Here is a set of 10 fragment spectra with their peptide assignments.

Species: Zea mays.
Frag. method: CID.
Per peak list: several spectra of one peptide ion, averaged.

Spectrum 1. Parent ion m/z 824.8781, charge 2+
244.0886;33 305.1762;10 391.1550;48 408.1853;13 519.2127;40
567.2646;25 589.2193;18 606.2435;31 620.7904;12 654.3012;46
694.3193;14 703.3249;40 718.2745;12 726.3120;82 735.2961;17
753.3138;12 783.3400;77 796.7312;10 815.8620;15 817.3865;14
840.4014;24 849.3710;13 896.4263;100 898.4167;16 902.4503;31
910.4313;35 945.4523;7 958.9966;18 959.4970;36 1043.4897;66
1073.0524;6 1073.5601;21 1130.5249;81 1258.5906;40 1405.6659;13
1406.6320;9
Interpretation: NEFQSFLESFDASK
Reliability: 0.99
Bond coverage: 9 of 13
Order not shown by the fragments: N1-E2, F10-D11, A12-K14
Fragment ions:
244.0886 b2
305.1762 y3
391.1550 b3
519.2127 b4
567.2646 y5
589.2193 b5-NH3
606.2435 b5
620.7904 y11-H2O 2+
654.3012 y6
694.3193 y12-H2O 2+
703.3249 y12 2+
735.2961 b6-H2O
753.3138 b6
783.3400 y7
815.8620 precursor-H2O 2+
849.3710 b7-NH3
896.4263 y8
1043.4897 y9
1130.5249 y10
1258.5906 y11
1405.6659 y12

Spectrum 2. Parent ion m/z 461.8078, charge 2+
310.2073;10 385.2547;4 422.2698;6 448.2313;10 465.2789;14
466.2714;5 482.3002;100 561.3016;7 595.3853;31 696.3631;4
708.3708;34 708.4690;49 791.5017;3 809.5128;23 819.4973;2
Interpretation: LTLLPPLR
Reliability: 0.99
Bond coverage: 5 of 7
Order not shown by the fragments: P6-R8
Fragment ions:
310.2073 b3-H2O
385.2547 y3
465.2789 y4-NH3
482.3002 y4
595.3853 y5
708.4690 y6
791.5017 y7-H2O
809.5128 y7

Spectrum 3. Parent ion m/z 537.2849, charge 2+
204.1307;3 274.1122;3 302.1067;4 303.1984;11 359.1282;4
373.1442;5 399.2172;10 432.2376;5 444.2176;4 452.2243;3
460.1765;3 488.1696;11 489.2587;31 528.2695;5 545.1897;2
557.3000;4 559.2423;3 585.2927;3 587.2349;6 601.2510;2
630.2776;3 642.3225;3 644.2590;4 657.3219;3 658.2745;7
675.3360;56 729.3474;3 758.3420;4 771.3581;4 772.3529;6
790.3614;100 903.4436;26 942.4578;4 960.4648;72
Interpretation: LGIDWGEVGK
Reliability: 0.99
Bond coverage: 8 of 9
Order not shown by the fragments: G9-K10
Fragment ions:
204.1307 y2
274.1122 DW-CO internal
302.1067 DW internal
303.1984 y3
359.1282 DWG internal
373.1442 WGE internal
399.2172 b4
432.2376 y4
452.2243 y8 2+
488.1696 DWGE internal
489.2587 y5
528.2695 precursor-H2O 2+
557.3000 a5
585.2927 b5
642.3225 b6
657.3219 y6-H2O
675.3360 y6
771.3581 b7
772.3529 y7-H2O
790.3614 y7
903.4436 y8
942.4578 y9-H2O
960.4648 y9

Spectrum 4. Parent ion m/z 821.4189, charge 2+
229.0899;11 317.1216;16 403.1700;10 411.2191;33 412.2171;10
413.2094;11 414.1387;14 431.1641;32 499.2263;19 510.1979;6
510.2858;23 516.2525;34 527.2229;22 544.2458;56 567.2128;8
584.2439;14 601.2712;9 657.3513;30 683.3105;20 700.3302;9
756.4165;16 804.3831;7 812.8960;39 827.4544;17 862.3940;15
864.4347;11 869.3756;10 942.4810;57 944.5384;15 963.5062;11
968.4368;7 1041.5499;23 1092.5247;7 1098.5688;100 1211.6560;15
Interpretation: MANNLGVDAVFVYTK
Reliability: 0.99
Bond coverage: 10 of 14
Order not shown by the fragments: M1-N3, Y13-K15
Fragment ions:
229.0899 NN internal
317.1216 b3
403.1700 a4
411.2191 y3
412.2171 y3 13C
413.2094 ANNL internal
414.1387 b4-NH3
431.1641 b4
510.2858 y4
516.2525 a5
527.2229 b5-NH3
544.2458 b5
584.2439 b6-NH3
601.2712 b6
657.3513 y5
683.3105 b7-NH3
700.3302 b7
756.4165 y6
812.8960 precursor-NH3 2+
827.4544 y7
869.3756 b9-NH3
942.4810 y8
968.4368 b10-NH3
1041.5499 y9
1098.5688 y10
1211.6560 y11

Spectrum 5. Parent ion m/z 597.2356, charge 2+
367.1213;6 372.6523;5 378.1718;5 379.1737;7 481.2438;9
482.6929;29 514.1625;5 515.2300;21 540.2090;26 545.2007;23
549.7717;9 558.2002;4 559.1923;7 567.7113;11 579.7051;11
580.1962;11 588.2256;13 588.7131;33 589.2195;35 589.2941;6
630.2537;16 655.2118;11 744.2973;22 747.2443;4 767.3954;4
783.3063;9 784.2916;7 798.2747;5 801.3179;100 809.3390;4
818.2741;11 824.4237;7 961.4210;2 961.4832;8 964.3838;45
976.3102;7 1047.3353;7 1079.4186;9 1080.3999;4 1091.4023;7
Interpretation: NDYGNDHC(cam)AK
Reliability: 0.99
Bond coverage: 9 of 9
Order not shown by the fragments: none
Fragment ions:
372.6523 y6 2+
378.1718 y3
482.6929 y8 2+
515.2300 y4
540.2090 y9 2+
588.2256 precursor-H2O 2+
588.7131 precursor-NH3 2+
589.2195 precursor-NH3 2+ 13C
630.2537 y5
744.2973 y6
783.3063 y7-H2O
784.2916 y7-NH3
798.2747 b7-H2O
801.3179 y7
964.3838 y8
976.3102 b8
1047.3353 b9
1079.4186 y9

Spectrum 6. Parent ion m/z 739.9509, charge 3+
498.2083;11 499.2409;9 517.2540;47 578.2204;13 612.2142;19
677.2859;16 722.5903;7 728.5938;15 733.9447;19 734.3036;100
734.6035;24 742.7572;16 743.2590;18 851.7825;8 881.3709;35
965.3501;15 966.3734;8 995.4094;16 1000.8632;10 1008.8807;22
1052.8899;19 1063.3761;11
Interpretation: NSSDAHFC(cam)GSC(cam)NFGC(cam)PTGDK
Reliability: 0.90
Bond coverage: 8 of 19
Order not shown by the fragments: N1-S2, D4-S10, P16-K20
Fragment ions:
498.2083 y9 2+
499.2409 y5-H2O
517.2540 y5
578.2204 y10 2+
677.2859 y6
733.9447 precursor-H2O 3+
734.3036 y7
742.7572 b13 2+
743.2590 b13 2+ 13C
881.3709 y8
965.3501 y17 2+
995.4094 y9
1008.8807 y18 2+
1063.3761 b10

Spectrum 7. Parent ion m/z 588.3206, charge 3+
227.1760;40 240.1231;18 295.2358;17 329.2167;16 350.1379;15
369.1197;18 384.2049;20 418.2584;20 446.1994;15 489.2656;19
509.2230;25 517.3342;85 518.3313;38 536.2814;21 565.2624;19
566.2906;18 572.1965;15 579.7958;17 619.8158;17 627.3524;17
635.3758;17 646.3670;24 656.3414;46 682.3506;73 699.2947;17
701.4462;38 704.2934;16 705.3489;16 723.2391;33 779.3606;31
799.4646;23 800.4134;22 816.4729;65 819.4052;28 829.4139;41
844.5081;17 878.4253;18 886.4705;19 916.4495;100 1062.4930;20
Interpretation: LLIFDSEEDLAVSLAK
Reliability: 0.90
Bond coverage: 5 of 15
Order not shown by the fragments: I3-E8, L10-A11, S13-K16
Fragment ions:
227.1760 b2
418.2584 y4
489.2656 LIFD internal
517.3342 y5
518.3313 y5 13C
701.4462 y7
799.4646 y8-NH3
800.4134 b7-H2O
816.4729 y8
1062.4930 b9

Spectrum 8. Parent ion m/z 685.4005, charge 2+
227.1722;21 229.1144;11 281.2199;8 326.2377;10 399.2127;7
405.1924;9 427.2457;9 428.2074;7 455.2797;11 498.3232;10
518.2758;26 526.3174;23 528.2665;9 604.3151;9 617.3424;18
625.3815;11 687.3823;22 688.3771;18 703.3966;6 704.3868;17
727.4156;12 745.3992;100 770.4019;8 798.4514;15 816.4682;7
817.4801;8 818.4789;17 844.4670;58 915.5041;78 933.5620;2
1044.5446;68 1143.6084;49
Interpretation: LLVEAVGAVLEEK
Reliability: 0.99
Bond coverage: 9 of 12
Order not shown by the fragments: E11-K13
Fragment ions:
227.1722 b2
229.1144 VE internal
326.2377 b3
399.2127 VEAV internal
405.1924 y3
455.2797 b4
498.3232 a5
518.2758 y4
526.3174 b5
617.3424 y5
625.3815 b6
688.3771 y6
745.3992 y7
844.4670 y8
915.5041 y9
1044.5446 y10
1143.6084 y11

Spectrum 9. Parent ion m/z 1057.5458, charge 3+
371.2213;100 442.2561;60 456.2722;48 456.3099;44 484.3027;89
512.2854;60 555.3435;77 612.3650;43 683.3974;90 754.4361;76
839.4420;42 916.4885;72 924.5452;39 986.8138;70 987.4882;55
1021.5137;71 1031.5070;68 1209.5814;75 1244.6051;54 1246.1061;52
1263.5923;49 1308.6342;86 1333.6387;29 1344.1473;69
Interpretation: LVSALAGAAAVFHVDATTAAASGSDGSFLSLHR
Reliability: 0.90
Bond coverage: 12 of 32
Order not shown by the fragments: L1-V2, S3-A4, A10-V11, F12-A20, A21-S24, G26-L29, S30-R33
Fragment ions:
371.2213 b4
456.3099 a5
484.3027 b5
512.2854 y4
555.3435 b6
612.3650 b7
683.3974 b8
754.4361 b9
839.4420 b18-H2O 2+
916.4885 y8
924.5452 b11
986.8138 y31 3+
1031.5070 y9
1244.6051 y25 2+
1308.6342 y27 2+
1333.6387 y13
1344.1473 y28 2+

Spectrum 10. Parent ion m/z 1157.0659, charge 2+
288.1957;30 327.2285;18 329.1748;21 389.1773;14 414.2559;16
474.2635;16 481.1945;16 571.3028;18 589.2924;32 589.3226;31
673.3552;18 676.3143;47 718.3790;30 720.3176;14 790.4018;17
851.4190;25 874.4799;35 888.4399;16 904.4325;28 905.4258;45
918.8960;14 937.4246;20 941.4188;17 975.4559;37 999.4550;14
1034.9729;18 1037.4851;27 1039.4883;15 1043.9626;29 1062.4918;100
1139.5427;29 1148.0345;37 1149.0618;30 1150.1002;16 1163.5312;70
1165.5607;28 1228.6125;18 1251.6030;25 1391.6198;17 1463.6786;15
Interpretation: LLGASFFDADLTSADLSDADLR
Reliability: 0.99
Bond coverage: 13 of 21
Order not shown by the fragments: G3-F6, F7-D8, D15-L16, A19-D20, L21-R22
Fragment ions:
288.1957 y2
329.1748 LGAS internal
474.2635 y4
481.1945 FFDA internal
571.3028 b6-H2O
589.2924 y5
589.3226 b6
676.3143 y6
718.3790 b7-H2O
851.4190 b8
904.4325 y8
975.4559 y9
1034.9729 y20-H2O 2+
1037.4851 b10
1043.9626 y20 2+
1062.4918 y10
1148.0345 precursor-H2O 2+
1163.5312 y11
1251.6030 b12
1391.6198 y13